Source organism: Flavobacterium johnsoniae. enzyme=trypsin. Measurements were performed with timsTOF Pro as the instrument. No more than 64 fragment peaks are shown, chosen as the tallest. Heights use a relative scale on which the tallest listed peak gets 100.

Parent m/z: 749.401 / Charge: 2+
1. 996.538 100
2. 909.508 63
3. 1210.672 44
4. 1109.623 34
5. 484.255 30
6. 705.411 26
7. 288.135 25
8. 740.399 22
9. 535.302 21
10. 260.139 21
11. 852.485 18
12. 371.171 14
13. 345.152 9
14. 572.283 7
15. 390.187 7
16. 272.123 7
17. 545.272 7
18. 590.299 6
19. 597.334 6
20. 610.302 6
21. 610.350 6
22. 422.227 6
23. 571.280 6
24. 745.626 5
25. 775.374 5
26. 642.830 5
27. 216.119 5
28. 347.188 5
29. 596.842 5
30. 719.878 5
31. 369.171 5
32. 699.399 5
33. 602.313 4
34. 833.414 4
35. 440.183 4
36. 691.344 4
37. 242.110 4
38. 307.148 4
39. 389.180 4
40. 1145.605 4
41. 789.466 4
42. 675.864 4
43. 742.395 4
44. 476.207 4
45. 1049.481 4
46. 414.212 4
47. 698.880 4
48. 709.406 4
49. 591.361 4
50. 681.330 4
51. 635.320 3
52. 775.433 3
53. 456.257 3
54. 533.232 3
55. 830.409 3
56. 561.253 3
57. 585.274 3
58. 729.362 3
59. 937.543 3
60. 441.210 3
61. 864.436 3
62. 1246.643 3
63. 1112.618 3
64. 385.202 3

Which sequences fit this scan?
TWTISGFGILSTSK
Estimated confidence: almost certain, 99%
Close rivals: -

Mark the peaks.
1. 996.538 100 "y10"
2. 909.508 63 "y9"
3. 1210.672 44 "y12"
4. 1109.623 34 "y11"
5. 484.255 30 "b4-H2O"
6. 705.411 26 "y7"
7. 288.135 25 "b2"
8. 740.399 22 "p-H2O++"
9. 535.302 21 "none"
10. 260.139 21 "a2"
11. 852.485 18 "y8"
12. 371.171 14 "b3-H2O"
13. 345.152 9 "none"
14. 572.283 7 "none"
15. 390.187 7 "none"
16. 272.123 7 "none"
17. 545.272 7 "none"
18. 590.299 6 "none"
19. 597.334 6 "none"
20. 610.302 6 "none"
21. 610.350 6 "none"
22. 422.227 6 "y4"
23. 571.280 6 "none"
24. 745.626 5 "none"
25. 775.374 5 "b7-H2O"
26. 642.830 5 "none"
27. 216.119 5 "none"
28. 347.188 5 "none"
29. 596.842 5 "none"
30. 719.878 5 "none"
31. 369.171 5 "none"
32. 699.399 5 "none"
33. 602.313 4 "none"
34. 833.414 4 "none"
35. 440.183 4 "none"
36. 691.344 4 "none"
37. 242.110 4 "none"
38. 307.148 4 "none"
39. 389.180 4 "b3"
40. 1145.605 4 "b11-H2O"
41. 789.466 4 "none"
42. 675.864 4 "none"
43. 742.395 4 "none"
44. 476.207 4 "none"
45. 1049.481 4 "none"
46. 414.212 4 "none"
47. 698.880 4 "y13++"
48. 709.406 4 "none"
49. 591.361 4 "none"
50. 681.330 4 "none"
51. 635.320 3 "none"
52. 775.433 3 "none"
53. 456.257 3 "none"
54. 533.232 3 "none"
55. 830.409 3 "none"
56. 561.253 3 "none"
57. 585.274 3 "none"
58. 729.362 3 "none"
59. 937.543 3 "none"
60. 441.210 3 "none"
61. 864.436 3 "none"
62. 1246.643 3 "b12-H2O"
63. 1112.618 3 "none"
64. 385.202 3 "none"

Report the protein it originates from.
Outer membrane receptor proteins, mostly Fe transport (SAMN05444388_101457, A0A1M5GKQ4), residues 337 to 350.